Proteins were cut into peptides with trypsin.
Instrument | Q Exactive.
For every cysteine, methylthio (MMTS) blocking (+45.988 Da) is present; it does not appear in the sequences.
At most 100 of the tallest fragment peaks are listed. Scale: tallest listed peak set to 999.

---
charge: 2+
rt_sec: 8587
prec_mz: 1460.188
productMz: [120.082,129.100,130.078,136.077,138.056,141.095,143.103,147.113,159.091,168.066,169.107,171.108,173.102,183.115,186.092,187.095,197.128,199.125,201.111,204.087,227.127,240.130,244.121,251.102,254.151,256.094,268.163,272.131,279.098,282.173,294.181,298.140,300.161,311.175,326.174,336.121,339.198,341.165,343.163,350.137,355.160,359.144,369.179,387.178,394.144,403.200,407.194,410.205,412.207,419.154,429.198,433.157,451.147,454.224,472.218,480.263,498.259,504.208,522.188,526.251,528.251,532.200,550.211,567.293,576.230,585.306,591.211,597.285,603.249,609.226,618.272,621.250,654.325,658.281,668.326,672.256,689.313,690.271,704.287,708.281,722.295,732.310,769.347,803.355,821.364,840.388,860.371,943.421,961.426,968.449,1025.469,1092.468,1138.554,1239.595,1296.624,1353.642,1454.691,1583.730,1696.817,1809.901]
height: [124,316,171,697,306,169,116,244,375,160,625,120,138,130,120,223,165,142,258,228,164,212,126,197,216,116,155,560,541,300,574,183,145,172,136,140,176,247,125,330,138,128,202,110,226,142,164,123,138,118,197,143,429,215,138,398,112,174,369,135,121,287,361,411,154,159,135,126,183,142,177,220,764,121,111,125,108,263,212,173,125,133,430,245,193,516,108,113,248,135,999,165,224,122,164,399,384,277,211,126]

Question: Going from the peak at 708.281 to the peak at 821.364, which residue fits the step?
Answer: The gap amounts to 113.083; the matching residue is leucine or isoleucine (L/I) at residue mass 113.084.

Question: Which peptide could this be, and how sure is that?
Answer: VGDYDASLGTMLLETGGTIGQADSSWFK
Conf.: very high, 99%
Close rivals: none

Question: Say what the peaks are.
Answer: imm. F 120.082; a2 129.100; imm. Y 136.077; y1 147.113; imm. W 159.091; internal DY-CO 251.102; internal DY 279.098; y2 294.181; internal GDY 336.121; internal YDA 350.137; internal LGTM 403.200; internal GDYD 451.147; y3 480.263; b5-H2O 532.200; b5 550.211; y4 567.293; b6 621.250; y5 654.325; b7-H2O 690.271; b7 708.281; y6 769.347; b8-H2O 803.355; b8 821.364; y7 840.388; b9-H2O 860.371; b10-H2O 961.426; y8 968.449; y9 1025.469; b11-H2O 1092.468; y10 1138.554; y11 1239.595; y12 1296.624; y13 1353.642; y14 1454.691; y15 1583.730; y16 1696.817; y17 1809.901

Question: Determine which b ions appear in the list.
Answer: b5, b6, b7 and b8.